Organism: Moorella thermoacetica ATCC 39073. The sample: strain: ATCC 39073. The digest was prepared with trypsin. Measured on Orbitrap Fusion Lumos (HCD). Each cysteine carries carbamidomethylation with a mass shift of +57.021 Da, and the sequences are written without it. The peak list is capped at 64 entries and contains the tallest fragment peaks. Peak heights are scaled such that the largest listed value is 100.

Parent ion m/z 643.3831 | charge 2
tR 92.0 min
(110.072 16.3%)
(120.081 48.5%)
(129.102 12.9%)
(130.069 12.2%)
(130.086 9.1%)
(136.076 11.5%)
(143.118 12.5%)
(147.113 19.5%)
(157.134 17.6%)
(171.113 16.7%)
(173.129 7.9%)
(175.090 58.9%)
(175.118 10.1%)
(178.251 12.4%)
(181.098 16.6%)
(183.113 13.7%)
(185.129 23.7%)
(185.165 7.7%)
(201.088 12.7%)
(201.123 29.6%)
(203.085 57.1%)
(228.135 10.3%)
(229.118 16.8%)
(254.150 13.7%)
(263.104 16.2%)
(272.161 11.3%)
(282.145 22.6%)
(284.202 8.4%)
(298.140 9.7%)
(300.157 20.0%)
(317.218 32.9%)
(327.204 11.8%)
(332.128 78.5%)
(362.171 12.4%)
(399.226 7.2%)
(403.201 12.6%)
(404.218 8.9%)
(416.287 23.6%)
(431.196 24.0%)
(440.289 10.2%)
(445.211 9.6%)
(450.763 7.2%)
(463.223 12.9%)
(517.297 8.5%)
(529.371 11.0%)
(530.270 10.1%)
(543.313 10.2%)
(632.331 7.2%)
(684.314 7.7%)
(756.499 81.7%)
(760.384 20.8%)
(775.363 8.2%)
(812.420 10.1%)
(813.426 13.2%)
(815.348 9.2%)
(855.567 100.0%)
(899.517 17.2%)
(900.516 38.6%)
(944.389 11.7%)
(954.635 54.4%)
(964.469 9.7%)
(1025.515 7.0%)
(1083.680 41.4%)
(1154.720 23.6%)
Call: MAEVVLNIVGIK 0.99
Chemical formula: C58H104N14O16S; Monoisotopic mass: 1284.7475 Da; Error: +3.2 ppm; Bonds covered: 9 of 11; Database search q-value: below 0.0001; Order taken from the database: L6-N7, G10-I11
Interpreted peaks: {"129.10": "y1-H2O", "130.09": "y1-NH3", "143.12": "GI-CO internal", "147.11": "y1", "171.11": "GI internal", "175.09": "a2", "201.09": "AE internal", "201.12": "EV-CO internal", "203.09": "b2", "228.14": "LN internal", "229.12": "EV internal", "282.15": "AEV-H2O internal", "300.16": "AEV internal", "317.22": "y3", "327.20": "VLN internal", "332.13": "b3", "399.23": "AEVV internal", "403.20": "a4", "416.29": "y4", "431.20": "b4", "440.29": "VLNI internal", "529.37": "y5", "530.27": "b5", "756.50": "y7", "855.57": "y8", "954.64": "y9", "1083.68": "y10", "1154.72": "y11"}